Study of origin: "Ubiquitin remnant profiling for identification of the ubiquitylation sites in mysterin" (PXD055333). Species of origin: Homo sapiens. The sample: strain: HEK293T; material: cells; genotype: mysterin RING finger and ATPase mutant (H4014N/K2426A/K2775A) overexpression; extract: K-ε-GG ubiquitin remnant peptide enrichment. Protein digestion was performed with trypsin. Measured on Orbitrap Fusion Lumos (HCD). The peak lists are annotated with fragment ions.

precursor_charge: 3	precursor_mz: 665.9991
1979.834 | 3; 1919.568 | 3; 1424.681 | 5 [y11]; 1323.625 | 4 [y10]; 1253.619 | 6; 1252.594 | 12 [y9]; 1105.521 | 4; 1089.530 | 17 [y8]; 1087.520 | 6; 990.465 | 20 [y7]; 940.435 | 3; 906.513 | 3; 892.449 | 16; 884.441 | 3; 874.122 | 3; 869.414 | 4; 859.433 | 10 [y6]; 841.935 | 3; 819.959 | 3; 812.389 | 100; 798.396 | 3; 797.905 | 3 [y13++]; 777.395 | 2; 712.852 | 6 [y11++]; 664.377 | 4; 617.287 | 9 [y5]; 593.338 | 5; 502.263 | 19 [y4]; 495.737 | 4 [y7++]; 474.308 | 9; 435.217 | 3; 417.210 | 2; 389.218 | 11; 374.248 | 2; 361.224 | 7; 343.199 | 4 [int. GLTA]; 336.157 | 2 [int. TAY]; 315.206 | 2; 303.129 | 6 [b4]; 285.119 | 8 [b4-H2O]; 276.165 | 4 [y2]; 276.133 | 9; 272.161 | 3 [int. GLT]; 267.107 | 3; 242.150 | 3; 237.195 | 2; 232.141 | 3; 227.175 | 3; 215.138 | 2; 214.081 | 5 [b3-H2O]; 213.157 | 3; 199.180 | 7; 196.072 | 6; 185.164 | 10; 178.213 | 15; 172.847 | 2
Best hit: GSSAVGLTAYVMK[GG]DPETR
Estimated probability: 99%
Mods: a diglycine remnant of ubiquitin on K13; Formula: C84H138N24O30S; Error: +1.2 ppm; Share of listed intensity explained: 33%; Cleavages seen: 11 of 17; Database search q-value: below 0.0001; Organism: Homo sapiens; Precursor neutral mass: 1994.975 Da; Stretches of unproven order: G1-A4, G6-L7, P15-E16, T17-R18